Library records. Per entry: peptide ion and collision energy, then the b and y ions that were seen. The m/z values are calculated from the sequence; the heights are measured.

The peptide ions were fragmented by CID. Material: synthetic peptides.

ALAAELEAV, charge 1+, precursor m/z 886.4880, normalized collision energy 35
<318.166, 16> "y3";
<431.250, 25> "y4";
<456.245, 13> "b5";
<569.329, 10> "b6";
<698.372, 4> "b7";
<769.409, 100> "b8"

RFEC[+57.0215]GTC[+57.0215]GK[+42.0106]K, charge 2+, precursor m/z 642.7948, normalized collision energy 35
<304.177, 7> "b2";
<317.218, 14> "y2";
<318.163, 1> "y5++";
<374.240, 20> "y3";
<426.689, 3> "y7++";
<433.219, 35> "b3";
<484.689, 1> "b8++";
<534.270, 23> "y4";
<569.742, 6> "b9++";
<593.250, 14> "b4";
<635.318, 48> "y5";
<650.271, 5> "b5";
<692.340, 15> "y6";
<751.319, 28> "b6";
<852.370, 40> "y7";
<911.350, 30> "b7";
<968.371, 37> "b8";
<981.413, 8> "y8";
<1128.481, 11> "y9";
<1138.477, 100> "b9"

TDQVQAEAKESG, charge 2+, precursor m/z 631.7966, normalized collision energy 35
<217.082, 11> "b2";
<292.114, 3> "y3";
<310.648, 3> "y6++";
<345.140, 7> "b3";
<346.167, 2> "y7++";
<410.196, 9> "y8++";
<420.209, 43> "y4";
<444.209, 10> "b4";
<459.730, 2> "y9++";
<486.243, 9> "b9++";
<491.246, 47> "y5";
<523.759, 5> "y10++";
<550.765, 96> "b10++";
<572.267, 55> "b5";
<581.273, 10> "y11++";
<594.281, 100> "b11++";
<620.289, 27> "y6";
<643.305, 15> "b6";
<691.326, 42> "y7";
<772.347, 26> "b7";
<819.384, 25> "y8";
<843.384, 42> "b8";
<918.453, 3> "y9";
<971.479, 22> "b9";
<1046.511, 22> "y10";
<1100.522, 35> "b10"